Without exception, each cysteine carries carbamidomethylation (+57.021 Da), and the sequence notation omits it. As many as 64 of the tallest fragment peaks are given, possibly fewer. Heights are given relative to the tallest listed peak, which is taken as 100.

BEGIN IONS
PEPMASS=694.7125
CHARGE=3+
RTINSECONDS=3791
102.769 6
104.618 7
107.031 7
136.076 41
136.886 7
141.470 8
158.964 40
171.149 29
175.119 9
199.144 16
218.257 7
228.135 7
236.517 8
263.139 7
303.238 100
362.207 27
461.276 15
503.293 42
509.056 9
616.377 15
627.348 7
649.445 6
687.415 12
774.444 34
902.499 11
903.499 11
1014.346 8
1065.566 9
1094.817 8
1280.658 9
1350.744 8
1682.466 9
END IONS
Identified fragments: 175.119 y1 +R | 503.293 y5 | 616.377 y6 +L | 687.415 y7 +A | 774.444 y8 +S | 902.499 y9 +Q | 1065.566 y10 +Y | 1280.658 y12 +SQ | 199.144 b2 +VV | 362.207 b3 +Y | 461.276 b4 +V | 171.149 a2 | 263.139 internal VY | 136.076 imm Y | 903.499 y9 M+1
Candidate: VVYVVLESQYQSALSAAVR (secure)
Formula: C94H152N24O29 | Precursor mass error: -0.0 ppm | Bonds covered: 11 of 18 | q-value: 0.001 | Neutral mass: 2081.116 Da | Order not shown by the fragments: V5-E7, S8-Q9, S15-V18

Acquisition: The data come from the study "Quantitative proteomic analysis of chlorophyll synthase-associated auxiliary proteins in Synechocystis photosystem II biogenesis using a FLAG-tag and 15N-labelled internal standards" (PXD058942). Source organism: Synechocystis sp. PCC 6803. Experimental condition: strain: FLAG-ChlG/ΔchlG/ΔhliC; genotype: FLAG-tagged ChlG, chlG deletion, hliC knockout; material: thylakoid membranes; treatment: high light (300 µmol photons m-2 s-1); time: 2 h high light; medium: BG11; extract: anti-FLAG pulldown of FLAG-ChlG complexes. Enzymatic digestion was performed using trypsin. Analysis was carried out on Q Exactive HF.